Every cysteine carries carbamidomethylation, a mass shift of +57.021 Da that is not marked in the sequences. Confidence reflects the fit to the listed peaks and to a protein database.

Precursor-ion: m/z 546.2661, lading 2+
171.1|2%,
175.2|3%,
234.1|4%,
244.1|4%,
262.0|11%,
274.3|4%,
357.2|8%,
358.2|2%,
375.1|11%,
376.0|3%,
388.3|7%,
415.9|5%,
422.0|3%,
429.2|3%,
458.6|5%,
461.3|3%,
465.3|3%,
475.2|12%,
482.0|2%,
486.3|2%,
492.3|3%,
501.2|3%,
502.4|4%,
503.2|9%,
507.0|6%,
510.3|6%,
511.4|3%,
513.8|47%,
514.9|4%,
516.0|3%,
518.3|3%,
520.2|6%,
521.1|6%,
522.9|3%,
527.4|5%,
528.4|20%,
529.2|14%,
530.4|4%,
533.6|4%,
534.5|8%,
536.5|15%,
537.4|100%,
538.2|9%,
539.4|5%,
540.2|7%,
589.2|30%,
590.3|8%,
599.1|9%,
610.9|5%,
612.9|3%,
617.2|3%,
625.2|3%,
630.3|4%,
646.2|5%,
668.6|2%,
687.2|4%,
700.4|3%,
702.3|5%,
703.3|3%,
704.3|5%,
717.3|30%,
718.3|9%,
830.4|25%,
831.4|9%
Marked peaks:
| m/z | ion |
|---|---|
| 175.2 | y1 |
| 234.1 | a2 |
| 244.1 | b2-18 |
| 262.0 | b2 |
| 357.2 | b3-18 |
| 358.2 | b3-18 iso1 |
| 375.1 | b3 |
| 376.0 | b3 iso1 |
| 388.3 | y3 |
| 475.2 | y4 |
| 503.2 | b4 |
| 537.4 | precursor-18^2 |
| 589.2 | y5 |
| 590.3 | y5 iso1 |
| 617.2 | b5 |
| 687.2 | b6-17 |
| 704.3 | b6 |
| 717.3 | y6 |
| 718.3 | y6 iso1 |
| 830.4 | y7 |
| 831.4 | y7 iso1 |
Potential peptides:
1. CTLQNSNVR (0.99)
PTMs: only the fixed ones; Chemical formula: C42H74N16O16S; Backbone bonds with an ion: 6 of 8; Precursor neutral mass: 1090.518 Da; Residues whose order the peaks leave open: C1-T2, N7-V8

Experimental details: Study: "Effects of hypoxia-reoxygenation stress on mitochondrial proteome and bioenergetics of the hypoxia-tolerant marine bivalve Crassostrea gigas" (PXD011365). The sample was sourced from Magallana gigas. Sample details: material: gill mitochondria; extract: phosphoprotein-enriched mitochondrial proteins. The protease used was trypsin. Fragments were measured at unit resolution, so match them within 0.5 m/z.